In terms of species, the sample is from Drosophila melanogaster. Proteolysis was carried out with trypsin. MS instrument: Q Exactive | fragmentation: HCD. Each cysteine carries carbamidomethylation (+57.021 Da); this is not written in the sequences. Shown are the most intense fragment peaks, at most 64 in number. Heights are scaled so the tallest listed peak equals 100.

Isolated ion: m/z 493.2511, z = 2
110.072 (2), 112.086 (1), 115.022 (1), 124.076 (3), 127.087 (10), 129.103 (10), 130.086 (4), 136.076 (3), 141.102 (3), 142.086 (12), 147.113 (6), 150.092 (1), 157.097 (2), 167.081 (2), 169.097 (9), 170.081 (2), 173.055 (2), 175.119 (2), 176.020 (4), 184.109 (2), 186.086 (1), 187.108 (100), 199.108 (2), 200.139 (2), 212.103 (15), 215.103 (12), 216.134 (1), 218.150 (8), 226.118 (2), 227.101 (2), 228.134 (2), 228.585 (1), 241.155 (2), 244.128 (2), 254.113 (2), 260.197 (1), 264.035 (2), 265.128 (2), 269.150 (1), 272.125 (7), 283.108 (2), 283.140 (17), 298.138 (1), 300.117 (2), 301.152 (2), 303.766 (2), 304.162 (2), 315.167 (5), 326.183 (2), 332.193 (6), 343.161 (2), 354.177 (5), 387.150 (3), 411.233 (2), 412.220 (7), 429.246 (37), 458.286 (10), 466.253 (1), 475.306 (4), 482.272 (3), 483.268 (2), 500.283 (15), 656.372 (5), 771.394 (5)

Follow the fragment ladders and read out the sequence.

Converting the precursor at m/z 493.2511 (2+) to neutral mass gives 984.488 Da.

y ions read from the C-terminal end; the starting point is water plus a proton (19.018):
y1 147.113: +128.095 = K
y2 218.150: +71.037 = A
y3 332.193: +114.043 = N
y4 429.246: +97.053 = P
y5 500.283: +71.037 = A
y 656.372: +156.089 = possibly R, or G + V
y 771.394: +115.022 = D
Difference between MH+ and the last y ion: 214.10 = possibly D + V

b-ion ladder, read starting at the N-terminus, from a single proton (1.007):
b2 215.103: +214.096 = possibly D + V
b4 387.150: +172.047 = possibly D + G

From b 387.150, y 656.372 and the neutral mass: 57.02 = G
From b 387.150, y 500.283 and the neutral mass: 99.07 = V

That gives [214.096]DGVAPNAK; these steps do not settle the rest.

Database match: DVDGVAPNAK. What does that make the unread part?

214.096 Da is DV, whose residues add up to 214.095.
The peptide's calculated mass is 984.488 Da.

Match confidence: 99%
Fragment matches: 187.108 (a2) | 429.246 (y4) | 283.140 (int(APN)) | 500.283 (y5) | 212.103 (int(PN)) | 215.103 (b2) | 129.103 (y1-18) | 169.097 (int(AP)) | 218.150 (y2) | 272.125 (int(VDG)) | 412.220 (y4-17) | 332.193 (y3) | 147.113 (y1) | 771.394 (y8) | 315.167 (y3-17) | 354.177 (int(APNA)) | 656.372 (y7) | 130.086 (y1-17) | 141.102 (int(AP-28)) | 387.150 (b4) | 343.161 (int(DGVA)) | 411.233 (y4-18) | 228.134 (int(GVA)) | 157.097 (int(GV)) | 200.139 (y2-18) | 184.109 (int(PN-28)) | 173.055 (int(DG)) | 186.086 (int(NA))